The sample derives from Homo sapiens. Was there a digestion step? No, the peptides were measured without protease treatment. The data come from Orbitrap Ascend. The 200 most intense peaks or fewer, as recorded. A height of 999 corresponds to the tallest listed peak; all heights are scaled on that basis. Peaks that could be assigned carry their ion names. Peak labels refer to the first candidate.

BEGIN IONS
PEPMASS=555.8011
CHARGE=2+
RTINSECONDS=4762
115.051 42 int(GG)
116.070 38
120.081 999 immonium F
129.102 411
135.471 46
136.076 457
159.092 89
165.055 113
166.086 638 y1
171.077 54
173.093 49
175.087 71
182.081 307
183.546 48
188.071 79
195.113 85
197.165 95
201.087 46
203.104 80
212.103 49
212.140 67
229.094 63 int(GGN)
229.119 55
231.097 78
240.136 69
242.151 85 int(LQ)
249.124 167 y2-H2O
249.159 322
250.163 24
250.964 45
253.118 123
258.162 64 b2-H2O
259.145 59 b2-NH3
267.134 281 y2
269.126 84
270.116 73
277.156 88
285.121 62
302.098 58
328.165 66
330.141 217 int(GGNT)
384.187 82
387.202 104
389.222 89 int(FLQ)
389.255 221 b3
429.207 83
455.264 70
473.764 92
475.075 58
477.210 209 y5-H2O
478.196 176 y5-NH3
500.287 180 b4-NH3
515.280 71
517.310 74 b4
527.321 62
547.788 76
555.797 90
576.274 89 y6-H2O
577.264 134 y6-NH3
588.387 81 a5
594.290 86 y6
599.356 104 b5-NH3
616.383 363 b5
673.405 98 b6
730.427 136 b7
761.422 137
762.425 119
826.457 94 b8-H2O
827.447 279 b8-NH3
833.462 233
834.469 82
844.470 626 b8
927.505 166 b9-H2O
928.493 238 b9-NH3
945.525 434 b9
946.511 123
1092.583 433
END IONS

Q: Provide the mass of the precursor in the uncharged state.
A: Using (m/z − 1.00728) × 2, the mass is 1109.588 Da.

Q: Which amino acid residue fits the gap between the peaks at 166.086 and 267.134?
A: Subtraction gives 101.048, which matches the residue mass of threonine (T) (101.048).

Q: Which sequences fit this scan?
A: KFLQVGGNTF
Confidence: 99%